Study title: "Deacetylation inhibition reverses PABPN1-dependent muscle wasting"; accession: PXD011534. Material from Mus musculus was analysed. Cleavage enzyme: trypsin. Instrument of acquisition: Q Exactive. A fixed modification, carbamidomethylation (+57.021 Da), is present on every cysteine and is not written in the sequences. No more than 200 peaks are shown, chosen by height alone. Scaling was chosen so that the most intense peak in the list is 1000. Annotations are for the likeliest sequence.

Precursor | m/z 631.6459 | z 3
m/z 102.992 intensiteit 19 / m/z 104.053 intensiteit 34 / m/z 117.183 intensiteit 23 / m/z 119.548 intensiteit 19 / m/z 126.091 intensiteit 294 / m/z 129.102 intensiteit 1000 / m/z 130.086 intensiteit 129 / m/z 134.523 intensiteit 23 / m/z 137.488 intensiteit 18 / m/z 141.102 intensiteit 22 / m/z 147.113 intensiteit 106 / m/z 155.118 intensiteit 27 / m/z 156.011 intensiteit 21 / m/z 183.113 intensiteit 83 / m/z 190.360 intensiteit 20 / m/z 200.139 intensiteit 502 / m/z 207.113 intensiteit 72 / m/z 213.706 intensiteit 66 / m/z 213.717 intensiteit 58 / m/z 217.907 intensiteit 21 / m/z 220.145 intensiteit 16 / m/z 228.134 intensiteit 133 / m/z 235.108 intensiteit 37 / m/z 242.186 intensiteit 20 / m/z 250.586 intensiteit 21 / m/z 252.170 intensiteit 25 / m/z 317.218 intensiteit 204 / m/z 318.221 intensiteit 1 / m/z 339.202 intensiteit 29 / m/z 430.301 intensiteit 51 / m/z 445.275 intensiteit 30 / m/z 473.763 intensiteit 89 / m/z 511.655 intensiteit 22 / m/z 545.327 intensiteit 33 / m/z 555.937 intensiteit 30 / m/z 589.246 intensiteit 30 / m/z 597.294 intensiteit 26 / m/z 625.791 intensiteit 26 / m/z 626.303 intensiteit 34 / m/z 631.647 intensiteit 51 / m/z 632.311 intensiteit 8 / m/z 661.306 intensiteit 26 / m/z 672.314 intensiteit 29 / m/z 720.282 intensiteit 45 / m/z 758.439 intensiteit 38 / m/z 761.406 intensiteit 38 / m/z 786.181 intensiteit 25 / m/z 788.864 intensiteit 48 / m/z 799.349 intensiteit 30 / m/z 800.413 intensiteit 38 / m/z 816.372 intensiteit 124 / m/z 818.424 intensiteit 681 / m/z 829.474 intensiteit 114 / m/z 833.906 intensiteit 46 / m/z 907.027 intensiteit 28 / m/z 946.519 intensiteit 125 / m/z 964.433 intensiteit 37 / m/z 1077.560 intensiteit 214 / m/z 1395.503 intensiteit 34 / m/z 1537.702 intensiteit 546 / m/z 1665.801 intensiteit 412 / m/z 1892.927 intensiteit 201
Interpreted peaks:
* 129.102 = y1-H2O
* 818.424 = y7
* 1537.702 = y13
* 200.139 = a2
* 1665.801 = y14
* 126.091 = imm. K(ac)-NH3
* 1077.560 = y9
* 317.218 = y2
* 1892.927 = prec
* 228.134 = b2
* 130.086 = y1-NH3
* 946.519 = y8
* 816.372 = b7
* 147.113 = y1
* 473.763 = y8^2
* 430.301 = y3
* 631.647 = prec^3
* 788.864 = b14^2
* 800.413 = y7-H2O
* 761.406 = y6
* 104.053 = imm. M
* 545.327 = y4
* 555.937 = y14^3
* 799.349 = b7-NH3
* 339.202 = b3-NH3
* 242.186 = internal-LK
* 318.221 = y2 13C
Proposed sequence: NLKSEEDMKGSEDLK[Acetyl]K (confidence 99%)
Modified residues: acetylation on K15
Elemental formula: C78H133N21O31S
Bonds covered: 10 of 15
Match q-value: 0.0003
Source protein: Myoglobin (Mb, P04247)
Species: Mus musculus
Neutral mass: 1891.916 Da